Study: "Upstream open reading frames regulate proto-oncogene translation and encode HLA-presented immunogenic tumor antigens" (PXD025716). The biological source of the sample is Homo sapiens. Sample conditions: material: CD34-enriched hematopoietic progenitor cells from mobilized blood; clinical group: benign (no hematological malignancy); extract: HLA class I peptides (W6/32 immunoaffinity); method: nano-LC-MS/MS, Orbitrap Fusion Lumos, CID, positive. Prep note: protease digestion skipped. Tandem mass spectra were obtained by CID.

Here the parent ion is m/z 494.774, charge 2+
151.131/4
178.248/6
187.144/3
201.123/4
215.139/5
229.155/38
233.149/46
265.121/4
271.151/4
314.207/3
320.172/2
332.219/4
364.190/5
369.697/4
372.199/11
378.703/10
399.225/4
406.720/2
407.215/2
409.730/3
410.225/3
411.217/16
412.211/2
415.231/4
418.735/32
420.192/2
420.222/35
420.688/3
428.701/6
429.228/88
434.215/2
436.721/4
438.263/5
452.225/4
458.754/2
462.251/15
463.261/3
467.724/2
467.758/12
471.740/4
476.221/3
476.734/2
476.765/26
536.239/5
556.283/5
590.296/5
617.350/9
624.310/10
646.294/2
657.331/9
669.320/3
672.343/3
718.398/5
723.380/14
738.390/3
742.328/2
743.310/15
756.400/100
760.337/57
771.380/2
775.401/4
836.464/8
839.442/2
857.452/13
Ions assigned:
233.149	y2
332.219	y3
617.350	y6
718.398	y7
271.151	b2
372.199	b3
556.283	b5
657.331	b6
756.400	b7
378.703	b7^2+
857.452	b8
429.228	b8^2+
215.139	y2-H2O
314.207	y3-H2O
452.225	b4-NH3
738.390	b7-H2O
369.697	b7-H2O^2+
839.442	b8-H2O
420.222	b8-H2O^2+
201.123	int. TV
Top hit: NRTPSTVTL
Confidence in the match: secure
Chemical formula: C41H73N13O15; Calculated mass: 987.5349 Da; Intensity explained: 51%; Bond coverage: 6 of 8; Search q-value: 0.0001; From protein: Kinase D-interacting substrate of 220 kDa (KIDINS220, Q9ULH0); Residues: 1677-1685; Residues the ladder does not order: N1-R2, P4-S5